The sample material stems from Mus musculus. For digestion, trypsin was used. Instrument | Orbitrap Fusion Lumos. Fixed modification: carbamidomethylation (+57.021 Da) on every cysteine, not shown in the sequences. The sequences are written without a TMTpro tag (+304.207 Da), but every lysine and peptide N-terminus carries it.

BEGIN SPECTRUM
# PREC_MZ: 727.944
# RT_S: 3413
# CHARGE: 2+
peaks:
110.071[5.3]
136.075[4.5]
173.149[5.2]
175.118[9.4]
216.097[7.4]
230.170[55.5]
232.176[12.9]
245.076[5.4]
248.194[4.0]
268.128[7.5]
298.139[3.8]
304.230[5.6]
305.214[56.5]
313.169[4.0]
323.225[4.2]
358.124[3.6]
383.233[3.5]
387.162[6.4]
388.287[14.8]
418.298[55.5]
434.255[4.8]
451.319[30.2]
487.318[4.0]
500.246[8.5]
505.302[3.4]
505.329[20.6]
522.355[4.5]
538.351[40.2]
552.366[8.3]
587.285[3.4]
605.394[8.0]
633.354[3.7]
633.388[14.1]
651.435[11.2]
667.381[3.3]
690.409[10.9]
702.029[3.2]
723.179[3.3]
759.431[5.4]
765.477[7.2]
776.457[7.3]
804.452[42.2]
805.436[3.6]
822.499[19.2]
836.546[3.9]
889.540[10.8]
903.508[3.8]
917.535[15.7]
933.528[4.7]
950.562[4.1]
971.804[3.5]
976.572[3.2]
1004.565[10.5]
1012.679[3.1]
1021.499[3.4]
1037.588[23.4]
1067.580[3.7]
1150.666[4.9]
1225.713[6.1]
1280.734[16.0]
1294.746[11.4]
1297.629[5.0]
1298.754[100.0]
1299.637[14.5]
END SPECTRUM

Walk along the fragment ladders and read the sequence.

The precursor m/z of 727.944 at charge 2+ translates to a neutral mass of 1453.873 Da.

Start at 19.018 (water plus a proton) and follow the y series from the C-terminus:
y1 451.319: +432.301 = K(+304.21)
y2 538.351: +87.032 = S
y3 651.435: +113.084 = L/I
y4 765.477: +114.042 = N
y5 822.499: +57.022 = G
y6 950.562: +128.063 = Q
y7 1037.588: +87.026 = S
MH+ - last y ion: 417.29 = L/I with the terminal +304.21

b series, reading in from the N-terminus, initial value a proton (1.007):
b1 418.298: +417.291 = L/I with the terminal +304.21
b2 505.329: +87.031 = S
b3 633.388: +128.059 = Q
b4 690.409: +57.021 = G
b5 804.452: +114.043 = N
b6 917.535: +113.083 = L/I
b7 1004.565: +87.030 = S
Last b ion to whole peptide (MH+, less water): 432.31 = K(+304.21)

The peptide in the match is ISQGNISK, at 1453.875 Da by calculation. Note that the steps do not separate L from I.

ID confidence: near certain, 99%
Ions assigned:
- 216.097: int SQ
- 305.214: cleaved tag
- 387.162: int SQGN
- 418.298: b1
- 451.319: y1
- 487.318: b2-H2O
- 505.329: b2
- 538.351: y2
- 605.394: a3
- 633.388: b3
- 651.435: y3
- 690.409: b4
- 765.477: y4
- 776.457: a5
- 804.452: b5
- 822.499: y5
- 889.540: a6
- 917.535: b6
- 933.528: y6-NH3
- 950.562: y6
- 976.572: a7
- 1004.565: b7
- 1037.588: y7